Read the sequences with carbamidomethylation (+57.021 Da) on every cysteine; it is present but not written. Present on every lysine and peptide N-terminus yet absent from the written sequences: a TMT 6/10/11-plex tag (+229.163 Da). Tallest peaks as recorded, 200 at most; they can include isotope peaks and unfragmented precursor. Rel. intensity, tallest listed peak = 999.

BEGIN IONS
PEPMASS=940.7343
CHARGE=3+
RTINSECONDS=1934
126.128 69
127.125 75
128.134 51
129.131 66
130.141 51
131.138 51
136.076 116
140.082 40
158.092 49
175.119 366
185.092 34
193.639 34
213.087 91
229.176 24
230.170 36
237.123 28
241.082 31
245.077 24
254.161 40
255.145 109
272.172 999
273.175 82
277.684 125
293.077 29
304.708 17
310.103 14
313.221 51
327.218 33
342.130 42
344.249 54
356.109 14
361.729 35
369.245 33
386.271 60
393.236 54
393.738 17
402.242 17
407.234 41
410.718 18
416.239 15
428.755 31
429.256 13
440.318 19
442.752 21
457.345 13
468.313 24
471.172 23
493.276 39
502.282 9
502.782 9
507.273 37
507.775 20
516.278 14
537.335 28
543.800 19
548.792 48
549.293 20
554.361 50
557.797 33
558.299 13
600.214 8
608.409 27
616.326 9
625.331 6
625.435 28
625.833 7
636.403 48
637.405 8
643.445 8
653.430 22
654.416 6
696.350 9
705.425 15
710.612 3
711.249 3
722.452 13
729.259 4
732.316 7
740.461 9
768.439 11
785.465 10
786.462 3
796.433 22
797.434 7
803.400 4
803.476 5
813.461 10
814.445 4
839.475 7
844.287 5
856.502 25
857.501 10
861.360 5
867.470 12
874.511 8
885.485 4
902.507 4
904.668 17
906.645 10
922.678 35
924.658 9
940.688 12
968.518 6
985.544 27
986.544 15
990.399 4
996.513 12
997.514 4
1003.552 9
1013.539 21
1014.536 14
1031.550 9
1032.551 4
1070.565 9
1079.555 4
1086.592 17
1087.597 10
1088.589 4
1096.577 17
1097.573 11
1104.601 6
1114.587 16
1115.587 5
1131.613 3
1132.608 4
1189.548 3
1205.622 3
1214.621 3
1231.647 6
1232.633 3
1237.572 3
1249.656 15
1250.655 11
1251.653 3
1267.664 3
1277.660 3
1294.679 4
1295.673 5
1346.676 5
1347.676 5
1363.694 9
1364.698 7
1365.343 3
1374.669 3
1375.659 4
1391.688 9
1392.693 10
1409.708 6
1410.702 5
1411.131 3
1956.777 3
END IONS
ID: RVS(+79.97)VCAETYNPDEEEEDTDPR
Probability correct: 0.90
Modifications: phosphorylation on S3; Elemental formula: C109[13C]4H176N30[15N]O49PS; Calculated mass: 2819.1796 Da; Precursor mass error: +0.5 ppm; Share of listed intensity explained: 68%; Cleavages seen: 6 of 20; From protein: cAMP-dependent protein kinase type II-alpha regulatory subunit (PRKAR2A, P13861); Residues whose order the peaks leave open: V2-E13, E16-D19
Fragment matches: 272.172 y2, 175.119 y1, 277.684 b3-H3PO4++, 136.076 Y immonium, 255.145 y2-NH3, 213.087 PD internal, 273.175 y2 iso1, 127.125 reporter ion, 126.128 reporter ion, 129.131 reporter ion, 386.271 b1, 130.141 reporter ion, 128.134 reporter ion, 131.138 reporter ion, 554.361 b3-H3PO4, 158.092 y1-NH3, 342.130 PDE internal, 407.234 b5-H3PO4++, 254.161 y2-H2O, 507.273 b7-H3PO4++, 230.170 whole tag, 185.092 PD-CO internal, 193.639 b1++, 557.797 b8-H3PO4++, 327.218 b4-H3PO4++, 245.077 DE internal, 468.313 b2-NH3, 471.172 PDEE internal, 653.430 b4-H3PO4, 442.752 b6-H3PO4++, 1013.539 b7-H3PO4, 507.775 b7-H3PO4++ iso1, 1114.587 b8-H3PO4, 1014.536 b7-H3PO4 iso1, 558.299 b8-H3PO4++ iso1, 457.345 a2, 1392.693 b10-H3PO4 iso1, 813.461 b5-H3PO4, 1391.688 b10-H3PO4, 696.350 b10-H3PO4++, 600.214 PDEEE internal, 732.316 y6, 861.360 y7, 1115.587 b8-H3PO4 iso1, 990.399 y8, 729.259 PDEEEE internal, 1277.660 b9-H3PO4

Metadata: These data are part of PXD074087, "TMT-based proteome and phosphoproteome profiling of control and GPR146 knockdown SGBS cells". Species: Homo sapiens. Sample details: strain: SGBS; material: preadipocyte cells; extract: TiO2-enriched phosphopeptides; multiplexed conditions: control and GPR146 knockdown, 3 replicates each. Proteolytic enzyme: trypsin. Which instrument and fragmentation? Orbitrap Fusion Lumos and HCD.